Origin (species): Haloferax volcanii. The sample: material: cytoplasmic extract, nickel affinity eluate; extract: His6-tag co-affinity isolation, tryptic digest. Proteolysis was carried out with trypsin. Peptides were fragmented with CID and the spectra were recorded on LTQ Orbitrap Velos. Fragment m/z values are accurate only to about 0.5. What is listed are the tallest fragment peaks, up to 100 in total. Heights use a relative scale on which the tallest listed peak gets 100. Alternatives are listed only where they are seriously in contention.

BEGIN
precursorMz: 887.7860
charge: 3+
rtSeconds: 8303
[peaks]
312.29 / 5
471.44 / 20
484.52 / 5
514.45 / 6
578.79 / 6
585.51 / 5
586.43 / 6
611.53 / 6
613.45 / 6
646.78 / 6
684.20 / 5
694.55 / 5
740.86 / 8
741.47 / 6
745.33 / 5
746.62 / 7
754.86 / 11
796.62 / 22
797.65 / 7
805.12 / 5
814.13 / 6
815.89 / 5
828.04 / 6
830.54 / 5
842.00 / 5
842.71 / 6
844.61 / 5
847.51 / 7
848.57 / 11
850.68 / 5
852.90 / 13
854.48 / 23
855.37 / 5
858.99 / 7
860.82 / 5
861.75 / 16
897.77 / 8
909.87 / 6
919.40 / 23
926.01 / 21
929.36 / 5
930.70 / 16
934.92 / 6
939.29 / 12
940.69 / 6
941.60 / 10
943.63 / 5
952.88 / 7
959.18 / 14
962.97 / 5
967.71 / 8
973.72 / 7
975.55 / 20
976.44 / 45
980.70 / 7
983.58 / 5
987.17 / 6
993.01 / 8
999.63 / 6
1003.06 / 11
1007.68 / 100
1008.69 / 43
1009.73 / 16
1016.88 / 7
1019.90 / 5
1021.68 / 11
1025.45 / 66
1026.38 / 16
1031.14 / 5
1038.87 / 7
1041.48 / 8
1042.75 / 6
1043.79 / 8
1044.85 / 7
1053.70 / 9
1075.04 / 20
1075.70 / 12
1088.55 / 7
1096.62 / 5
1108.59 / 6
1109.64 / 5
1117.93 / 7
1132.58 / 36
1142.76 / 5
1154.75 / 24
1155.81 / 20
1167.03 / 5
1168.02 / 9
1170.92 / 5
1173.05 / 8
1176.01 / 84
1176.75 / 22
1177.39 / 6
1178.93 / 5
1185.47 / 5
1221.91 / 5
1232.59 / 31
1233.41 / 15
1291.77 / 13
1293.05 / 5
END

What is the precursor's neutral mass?
Take the m/z, subtract 1.00728, multiply what remains by 3, and you get 2660.336 Da.

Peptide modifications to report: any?
No, none to report.

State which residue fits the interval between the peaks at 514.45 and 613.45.
The spacing comes out at 99.00. That corresponds to valine (V), residue mass 99.07.

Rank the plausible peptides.
TPLSDVVLDMVAEHFPNPLDAQPR
Certainty: high

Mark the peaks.
312.29: b3
471.44: y4
514.45: b5
586.43: y5
613.45: b6
694.55: b7-18
746.62: y13^2
754.86: b14^2
796.62: y7
828.04: b15^2
854.48: y23^3
861.75: y15^2
919.40: y16^2
940.69: b9
975.55: y17^2
1007.68: y9
1008.69: y9 iso1
1025.45: y18^2
1053.70: b10-18
1075.04: y19^2
1154.75: y10
1155.81: y10 iso1
1176.01: y21^2
1232.59: y22^2
1291.77: y11

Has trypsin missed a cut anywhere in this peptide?
Count: 0.